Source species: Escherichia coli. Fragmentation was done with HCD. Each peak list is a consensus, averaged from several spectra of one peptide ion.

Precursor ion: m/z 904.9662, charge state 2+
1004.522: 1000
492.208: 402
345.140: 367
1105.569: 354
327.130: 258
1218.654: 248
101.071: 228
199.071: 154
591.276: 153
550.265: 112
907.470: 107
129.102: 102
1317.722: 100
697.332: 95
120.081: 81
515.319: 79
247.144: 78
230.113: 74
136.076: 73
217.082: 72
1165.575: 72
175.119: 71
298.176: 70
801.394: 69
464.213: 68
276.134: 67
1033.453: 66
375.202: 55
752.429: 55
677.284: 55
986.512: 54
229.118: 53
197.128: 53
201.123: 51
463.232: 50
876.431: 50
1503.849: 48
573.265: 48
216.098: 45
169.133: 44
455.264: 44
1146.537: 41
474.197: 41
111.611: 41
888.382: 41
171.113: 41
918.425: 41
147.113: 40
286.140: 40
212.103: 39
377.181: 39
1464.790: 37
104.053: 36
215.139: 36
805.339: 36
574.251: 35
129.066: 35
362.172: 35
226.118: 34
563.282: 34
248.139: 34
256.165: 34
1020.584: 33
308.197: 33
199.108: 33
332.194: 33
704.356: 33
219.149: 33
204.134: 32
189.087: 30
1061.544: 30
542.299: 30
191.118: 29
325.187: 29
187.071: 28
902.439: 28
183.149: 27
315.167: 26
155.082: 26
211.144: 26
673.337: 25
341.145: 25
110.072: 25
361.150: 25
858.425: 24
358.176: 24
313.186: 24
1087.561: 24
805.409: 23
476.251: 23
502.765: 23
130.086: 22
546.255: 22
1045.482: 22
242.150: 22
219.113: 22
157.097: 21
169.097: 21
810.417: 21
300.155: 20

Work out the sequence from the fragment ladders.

Precursor m/z = 904.9662, charge = 2+, neutral mass = 1807.918 Da.

From the C-terminus, the y series, with water plus one proton (19.018) as its origin:
y1 147.113: +128.095 = K
y2 204.134: +57.021 = G
y3 332.194: +128.060 = Q
y4 463.232: +131.038 = M
y5 550.265: +87.033 = S
y6 697.332: +147.067 = F
y7 810.417: +113.085 = L/I
y8 907.470: +97.053 = P
y9 1004.522: +97.052 = P
y10 1105.569: +101.047 = T
y11 1218.654: +113.085 = L/I
y12 1317.722: +99.068 = V
y13 1464.790: +147.068 = F
Intact peptide (MH+) less the final y ion: 344.14 = a gap, left open

b series, N-terminal end first, starting from the mass of a proton (1.007):
b2 217.082: +216.075 = a gap consistent with C + L/I, or D + T, or E + S
b3 345.140: +128.058 = Q
b4 492.208: +147.068 = F
b5 591.276: +99.068 = V
b6 704.356: +113.080 = L/I
b7 805.409: +101.053 = T

These steps get as far as [gap 216.075]QFVLTPPLFSMQGK, leaving the gaps open. Each L may be isoleucine.

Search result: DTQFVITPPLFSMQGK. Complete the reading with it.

DT weighs 216.075, for the gap of 216.075.
The peptide's calculated mass is 1807.918 Da.

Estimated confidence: 0.99
Peak labels:
- 147.113: y1
- 204.134: y2
- 332.194: y3
- 463.232: y4
- 550.265: y5
- 697.332: y6
- 810.417: y7
- 907.470: y8
- 1004.522: y9
- 502.765: y9²⁺
- 1105.569: y10
- 1218.654: y11
- 1317.722: y12
- 1464.790: y13
- 217.082: b2
- 345.140: b3
- 492.208: b4
- 591.276: b5
- 704.356: b6
- 805.409: b7
- 129.102: y1-H2O
- 130.086: y1-NH3
- 315.167: y3-NH3
- 986.512: y9-H2O
- 1087.561: y10-H2O
- 199.071: b2-H2O
- 327.130: b3-H2O
- 474.197: b4-H2O
- 573.265: b5-H2O
- 574.251: b5-NH3
- 189.087: a2
- 464.213: a4
- 563.282: a5
- 171.113: int. TP-CO
- 183.149: int. PL-CO
- 197.128: int. IT-H2O
- 199.108: int. TP
- 211.144: int. PL
- 212.103: int. TQ-H2O
- 215.139: int. IT
- 219.149: int. FV-CO
- 230.113: int. TQ
- 247.144: int. FV
- 248.139: int. QF-CO
- 276.134: int. QF
- 308.197: int. PPL
- 375.202: int. QFV
- 377.181: int. TQF
- 455.264: int. PPLF
- 476.251: int. TQFV
- 542.299: int. PPLFS
- 673.337: int. PPLFSM
- 101.071: Q immonium
- 104.053: M immonium
- 120.081: F immonium